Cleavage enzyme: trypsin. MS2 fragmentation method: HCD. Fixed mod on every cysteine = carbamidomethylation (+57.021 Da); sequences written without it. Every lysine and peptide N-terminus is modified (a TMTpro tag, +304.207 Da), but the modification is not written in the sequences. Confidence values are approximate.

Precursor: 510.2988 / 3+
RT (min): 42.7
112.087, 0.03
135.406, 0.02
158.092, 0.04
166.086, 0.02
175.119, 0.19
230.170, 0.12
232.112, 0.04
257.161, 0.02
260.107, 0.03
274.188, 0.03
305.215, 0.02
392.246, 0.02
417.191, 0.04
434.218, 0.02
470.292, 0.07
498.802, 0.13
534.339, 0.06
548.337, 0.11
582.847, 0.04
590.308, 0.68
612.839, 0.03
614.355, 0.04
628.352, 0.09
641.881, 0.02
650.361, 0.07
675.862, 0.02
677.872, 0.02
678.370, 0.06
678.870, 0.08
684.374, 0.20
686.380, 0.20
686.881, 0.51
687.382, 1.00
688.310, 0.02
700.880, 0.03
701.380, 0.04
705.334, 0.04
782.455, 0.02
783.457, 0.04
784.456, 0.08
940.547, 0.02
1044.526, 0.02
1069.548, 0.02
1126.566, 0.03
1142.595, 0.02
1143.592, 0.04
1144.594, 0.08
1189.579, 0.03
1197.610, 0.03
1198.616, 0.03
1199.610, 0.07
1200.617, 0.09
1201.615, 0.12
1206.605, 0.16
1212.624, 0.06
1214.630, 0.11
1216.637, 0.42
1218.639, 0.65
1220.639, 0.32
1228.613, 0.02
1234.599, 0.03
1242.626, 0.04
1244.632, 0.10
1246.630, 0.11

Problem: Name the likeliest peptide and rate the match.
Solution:
- SKDGVCVR, 0.99

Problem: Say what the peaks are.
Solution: y5 = 590.308, y1 = 175.119, b4²⁺ = 498.802, b5²⁺ = 548.337, b6²⁺ = 628.352, b3²⁺ = 470.292, y1-NH3 = 158.092, y3-NH3 = 417.191, y6 = 705.334, y2 = 274.188, imm(R-NH3) = 112.087, tag ion = 305.215, y3 = 434.218, y2-NH3 = 257.161, b1 = 392.246, y6-NH3 = 688.310

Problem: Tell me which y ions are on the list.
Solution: y1, y2, y3, y5 and y6.

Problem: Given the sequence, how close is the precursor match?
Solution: m/z (calc) = 510.2969; error = +3.7 ppm.

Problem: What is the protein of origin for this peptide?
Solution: Puromycin-sensitive aminopeptidase (Npepps, Q11011, Mus musculus), residues 261 to 268.